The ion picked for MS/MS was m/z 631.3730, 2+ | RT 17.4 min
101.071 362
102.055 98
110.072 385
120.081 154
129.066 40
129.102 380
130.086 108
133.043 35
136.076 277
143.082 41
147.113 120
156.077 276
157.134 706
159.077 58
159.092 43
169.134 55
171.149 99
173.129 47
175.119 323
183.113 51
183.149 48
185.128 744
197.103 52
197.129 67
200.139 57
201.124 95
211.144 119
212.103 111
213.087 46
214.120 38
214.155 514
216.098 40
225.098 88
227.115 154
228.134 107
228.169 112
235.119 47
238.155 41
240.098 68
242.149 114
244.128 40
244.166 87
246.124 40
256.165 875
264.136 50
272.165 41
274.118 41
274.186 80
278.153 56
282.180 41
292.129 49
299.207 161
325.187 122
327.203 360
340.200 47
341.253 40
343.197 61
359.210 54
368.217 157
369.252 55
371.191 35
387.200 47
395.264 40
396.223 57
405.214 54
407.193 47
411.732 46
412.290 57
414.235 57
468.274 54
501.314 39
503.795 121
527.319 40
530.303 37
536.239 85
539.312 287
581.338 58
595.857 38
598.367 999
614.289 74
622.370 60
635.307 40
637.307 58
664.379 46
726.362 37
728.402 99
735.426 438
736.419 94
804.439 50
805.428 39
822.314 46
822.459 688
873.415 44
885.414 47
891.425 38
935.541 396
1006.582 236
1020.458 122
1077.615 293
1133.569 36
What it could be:
1. ALAALSHPNIVR, 99%
PTMs: none
Error: +0.9 ppm
Share of listed intensity explained: 63%
Bonds covered: 10 of 11
Observed mass: 1260.731 Da
Stretches of unproven order: N9-I10
Assigned peaks:
y1	175.119
y2	274.186
y4	501.314
y5	598.367
y6	735.426
y6^2	368.217
y7	822.459
y7^2	411.732
y8	935.541
y8^2	468.274
y9	1006.582
y9^2	503.795
y10	1077.615
y10^2	539.312
y11^2	595.857
b2	185.128
b3	256.165
b4	327.203
b6	527.319
b7	664.379
y5-NH3	581.338
y7-NH3	805.428
y10-H2O^2	530.303
b3-H2O	238.155
a2	157.134
a3	228.169
a4	299.207
precursor-H2O^2	622.370
internal AA	143.082
internal LS-CO	173.129
internal LS-H2O	183.113
internal SH-CO	197.103
internal NI-CO	200.139
internal LS	201.124
internal PN	212.103
internal SH	225.098
internal NI	228.134
internal HP	235.119
internal PNI	325.187
internal AALS	343.197
internal LAAL	369.252
imm. H	110.072

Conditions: The material is from Pteropus alecto. Recorded for this sample: strain: PaKi (bat kidney cell line); material: cell lysate immunoprecipitate; treatment: Sindbis virus (SINV-GFP) infection; dose: MOI 0.5; time: 24 h post infection; extract: J2 anti-dsRNA antibody pull-down. Enzyme used for proteolysis: trypsin. Acquisition: HCD on Q Exactive HF.